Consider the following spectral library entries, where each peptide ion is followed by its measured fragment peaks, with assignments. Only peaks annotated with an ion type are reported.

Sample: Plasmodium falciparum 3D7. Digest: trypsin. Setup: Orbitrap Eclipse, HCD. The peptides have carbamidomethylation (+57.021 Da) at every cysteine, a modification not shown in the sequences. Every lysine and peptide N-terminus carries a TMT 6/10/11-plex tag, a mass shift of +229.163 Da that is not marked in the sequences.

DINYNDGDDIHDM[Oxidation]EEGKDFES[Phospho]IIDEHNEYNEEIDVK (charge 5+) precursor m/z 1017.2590
110.071 : 931 = H immonium;
136.076 : 265 = Y immonium;
216.098 : 42 = NE-CO internal;
226.082 : 67 = NE-H2O internal;
230.170 : 999 = tag ion;
244.093 : 102 = NE internal;
249.098 : 66 = EH-H2O internal;
251.150 : 94 = IH internal;
252.109 : 129 = HN internal;
253.093 : 199 = HD internal;
267.109 : 115 = EH internal;
278.114 : 46 = NY internal;
288.083 : 47 = DGD internal;
345.197 : 359 = b1;
363.141 : 88 = EHN-H2O internal;
364.125 : 57 = DEH-H2O internal;
366.178 : 47 = DIH internal;
373.136 : 39 = NEE internal;
376.276 : 843 = y1;
381.152 : 109 = EHN internal;
382.136 : 48 = DEH internal;
407.157 : 57 = NEY internal;
430.287 : 100 = a2;
458.281 : 224 = b2;
475.344 : 854 = y2;
496.179 : 56 = DEHN internal;
544.329 : 46 = a3;
572.324 : 396 = b3;
590.371 : 632 = y3;
703.456 : 398 = y4;
707.393 : 93 = a4;
735.387 : 211 = b4;
751.342 : 58 = b11^2;
751.843 : 77 = b11^2 iso1;
808.855 : 140 = b12^2;
809.357 : 172 = b12^2 iso1;
814.488 : 59 = y5-H2O;
832.498 : 251 = y5;
849.430 : 139 = b5;
943.527 : 72 = y6-H2O;
961.539 : 163 = y6;
964.456 : 348 = b6;
1021.474 : 47 = b7;
1058.561 : 48 = y7-NH3;
1075.583 : 229 = y7;
1136.506 : 164 = b8;
1233.517 : 46 = b9-H2O;
1234.511 : 95 = b9-NH3;
1238.645 : 124 = y8;
1251.532 : 762 = b9;
1336.618 : 40 = a10;
1364.615 : 200 = b10;
1367.689 : 52 = y9;
1481.732 : 44 = y10;
1482.735 : 51 = y10 iso1
Est. probability: 99%

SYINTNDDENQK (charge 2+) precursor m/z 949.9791
136.076 : 42 = Y immonium;
198.087 : 14 = NT-H2O internal;
216.098 : 14 = NT internal;
230.170 : 999 = tag ion;
289.207 : 117 = a1;
317.202 : 382 = b1;
331.125 : 12 = TND internal;
376.276 : 193 = y1;
452.271 : 184 = a2;
462.255 : 50 = b2-H2O;
480.239 : 13 = y6-H2O^2;
480.265 : 304 = b2;
487.307 : 40 = y2-NH3;
504.334 : 53 = y2;
565.355 : 76 = a3;
593.349 : 121 = b3;
601.350 : 20 = y3-NH3;
618.377 : 64 = y3;
679.399 : 22 = a4;
707.392 : 96 = b4;
729.408 : 23 = y4-H2O;
730.396 : 10 = y4-NH3;
747.420 : 74 = y4;
780.446 : 24 = a5;
790.431 : 12 = b5-H2O;
808.439 : 28 = b5;
862.447 : 57 = y5;
977.474 : 18 = y6;
1037.509 : 28 = b7;
1091.514 : 20 = y7;
1135.507 : 13 = b8-NH3;
1152.535 : 55 = b8;
1192.563 : 21 = y8;
1281.575 : 14 = b9;
1289.582 : 16 = y9-NH3;
1306.604 : 18 = y9;
1395.621 : 17 = b10;
1419.688 : 12 = y10;
1582.748 : 11 = y11
Est. probability: 99%

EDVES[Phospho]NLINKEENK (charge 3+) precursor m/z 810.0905
230.170 : 999 = tag ion;
331.218 : 87 = a1;
359.213 : 146 = b1;
376.276 : 230 = y1;
473.292 : 23 = y2-NH3;
474.240 : 484 = b2;
490.319 : 139 = y2;
545.314 : 37 = a3;
553.335 : 46 = y5^2;
573.309 : 118 = b3;
601.351 : 39 = y3-H2O;
610.357 : 97 = y6^2;
619.362 : 109 = y3;
666.899 : 60 = y7^2;
674.357 : 34 = a4;
702.352 : 120 = b4;
723.441 : 29 = y8^2;
730.394 : 64 = y4-H2O;
748.405 : 112 = y4;
771.373 : 92 = b5-H3PO4;
777.432 : 454 = precursor-H3PO4^3;
780.462 : 46 = y9^2;
791.946 : 25 = b10-H3PO4^2;
814.973 : 30 = y10-H3PO4^2;
856.468 : 22 = b11-H3PO4^2;
879.494 : 43 = y11-H3PO4^2;
885.416 : 156 = b6-H3PO4;
920.990 : 23 = b12-H3PO4^2;
929.028 : 56 = y12-H3PO4^2;
978.016 : 32 = y12^2;
986.536 : 24 = y13-H3PO4^2;
998.500 : 96 = b7-H3PO4;
1105.662 : 32 = y5;
1111.584 : 50 = b8-H3PO4;
1219.705 : 92 = y6;
1225.627 : 33 = b9-H3PO4;
1332.789 : 32 = y7
Est. probability: 99%

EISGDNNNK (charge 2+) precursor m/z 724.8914
230.170 : 999 = tag ion;
331.218 : 217 = a1;
359.213 : 347 = b1;
376.276 : 248 = y1;
444.302 : 82 = a2;
472.297 : 118 = b2;
473.292 : 23 = y2-NH3;
490.319 : 91 = y2;
559.329 : 67 = b3;
587.336 : 17 = y3-NH3;
598.338 : 15 = b4-H2O;
604.363 : 55 = y3;
616.351 : 39 = b4;
701.378 : 44 = y4-NH3;
715.884 : 13 = precursor-H2O^2;
716.378 : 64 = precursor-NH3^2;
718.405 : 133 = y4;
731.378 : 169 = b5;
833.431 : 27 = y5;
845.421 : 36 = b6;
890.453 : 53 = y6;
931.472 : 26 = a7;
959.466 : 70 = b7;
960.457 : 31 = y7-NH3;
977.486 : 102 = y7;
1045.508 : 14 = a8;
1073.508 : 38 = b8;
1090.568 : 58 = y8
Est. probability: 99%

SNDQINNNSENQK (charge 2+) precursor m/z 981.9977
184.072 : 17 = NS-H2O internal;
202.082 : 13 = NS internal;
229.093 : 25 = NN internal;
230.170 : 999 = tag ion;
244.093 : 21 = DQ internal;
289.207 : 81 = a1;
317.202 : 131 = b1;
358.136 : 23 = NDQ internal;
376.276 : 220 = y1;
403.250 : 49 = a2;
413.235 : 16 = b2-H2O;
431.245 : 108 = b2;
486.324 : 22 = y2-H2O;
487.308 : 45 = y2-NH3;
504.334 : 99 = y2;
528.261 : 27 = b3-H2O;
529.245 : 21 = b3-NH3;
546.272 : 841 = b3;
601.351 : 28 = y3-NH3;
618.377 : 133 = y3;
646.335 : 118 = a4;
657.307 : 18 = b4-NH3;
674.330 : 365 = b4;
729.409 : 15 = y4-H2O;
747.419 : 33 = y4;
759.419 : 77 = a5;
787.414 : 88 = b5;
834.451 : 59 = y5;
873.462 : 14 = a6;
884.435 : 11 = b6-NH3;
901.457 : 67 = b6;
931.468 : 22 = y6-NH3;
948.493 : 35 = y6;
949.496 : 37 = y6 iso1;
987.503 : 13 = a7;
1015.501 : 43 = b7;
1045.512 : 18 = y7-NH3;
1046.511 : 22 = y7-NH3 iso1;
1062.536 : 26 = y7;
1112.520 : 16 = b8-NH3;
1113.518 : 19 = b8-NH3 iso1;
1129.541 : 25 = b8;
1159.554 : 24 = y8-NH3;
1176.578 : 40 = y8;
1199.557 : 13 = b9-NH3
Est. probability: 99%

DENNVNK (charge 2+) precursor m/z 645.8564
230.170 : 999 = tag ion;
345.197 : 302 = b1;
376.276 : 235 = y1;
446.245 : 104 = a2;
473.292 : 42 = y2-NH3;
474.240 : 153 = b2;
490.319 : 238 = y2;
560.288 : 37 = a3;
588.283 : 124 = b3;
589.387 : 77 = y3;
674.331 : 94 = a4;
686.403 : 23 = y4-NH3;
702.326 : 211 = b4;
703.429 : 43 = y4;
773.399 : 66 = a5;
801.394 : 90 = b5;
817.472 : 39 = y5;
898.413 : 16 = b6-NH3;
915.436 : 45 = b6;
946.514 : 42 = y6
Est. probability: 99%